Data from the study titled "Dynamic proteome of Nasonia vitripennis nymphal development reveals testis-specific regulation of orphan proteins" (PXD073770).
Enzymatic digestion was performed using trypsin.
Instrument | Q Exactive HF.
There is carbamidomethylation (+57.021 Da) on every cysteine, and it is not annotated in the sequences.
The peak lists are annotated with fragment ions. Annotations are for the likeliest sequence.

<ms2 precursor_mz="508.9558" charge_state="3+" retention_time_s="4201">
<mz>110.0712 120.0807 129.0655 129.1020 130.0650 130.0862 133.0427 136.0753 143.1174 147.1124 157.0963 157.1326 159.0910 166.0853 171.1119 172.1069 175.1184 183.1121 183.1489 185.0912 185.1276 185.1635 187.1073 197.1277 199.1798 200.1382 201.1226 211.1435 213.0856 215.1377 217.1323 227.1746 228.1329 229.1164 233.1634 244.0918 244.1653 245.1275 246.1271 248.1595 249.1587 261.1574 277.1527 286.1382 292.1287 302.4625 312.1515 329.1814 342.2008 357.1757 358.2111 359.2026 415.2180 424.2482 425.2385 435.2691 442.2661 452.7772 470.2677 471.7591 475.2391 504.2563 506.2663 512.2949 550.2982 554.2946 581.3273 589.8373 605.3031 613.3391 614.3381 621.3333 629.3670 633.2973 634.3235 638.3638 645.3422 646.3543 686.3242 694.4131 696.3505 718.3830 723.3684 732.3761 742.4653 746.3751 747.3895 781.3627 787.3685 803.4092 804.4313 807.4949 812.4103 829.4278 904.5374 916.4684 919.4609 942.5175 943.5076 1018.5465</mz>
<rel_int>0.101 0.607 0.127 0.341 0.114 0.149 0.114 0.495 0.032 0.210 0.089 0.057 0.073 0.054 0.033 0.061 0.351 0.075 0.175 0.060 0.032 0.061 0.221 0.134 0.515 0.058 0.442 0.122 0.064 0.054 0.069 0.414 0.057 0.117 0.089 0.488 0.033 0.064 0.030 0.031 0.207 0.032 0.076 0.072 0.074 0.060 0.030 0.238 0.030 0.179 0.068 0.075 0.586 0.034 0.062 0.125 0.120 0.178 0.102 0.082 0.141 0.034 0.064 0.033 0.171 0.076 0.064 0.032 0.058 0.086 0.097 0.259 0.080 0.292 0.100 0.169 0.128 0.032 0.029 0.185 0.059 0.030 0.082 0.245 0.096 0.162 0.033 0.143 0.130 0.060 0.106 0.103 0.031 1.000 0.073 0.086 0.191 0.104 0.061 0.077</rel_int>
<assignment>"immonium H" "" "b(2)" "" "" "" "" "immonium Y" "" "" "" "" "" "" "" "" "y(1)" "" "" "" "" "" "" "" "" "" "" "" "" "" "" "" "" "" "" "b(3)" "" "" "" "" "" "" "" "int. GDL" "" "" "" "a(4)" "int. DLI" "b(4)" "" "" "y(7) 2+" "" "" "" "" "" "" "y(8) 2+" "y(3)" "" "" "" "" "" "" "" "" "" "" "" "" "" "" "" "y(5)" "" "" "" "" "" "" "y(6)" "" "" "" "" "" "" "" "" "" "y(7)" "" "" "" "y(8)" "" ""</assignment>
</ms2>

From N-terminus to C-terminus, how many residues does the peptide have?
Peptide length = 14 residues.

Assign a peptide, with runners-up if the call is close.
1) AGDLIIIPSGIYHR, probability 0.99

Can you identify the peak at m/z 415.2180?
Ion y(7) 2+ is the peak at m/z 415.2180: the last 7 residues (PSGIYHR), charge 2+.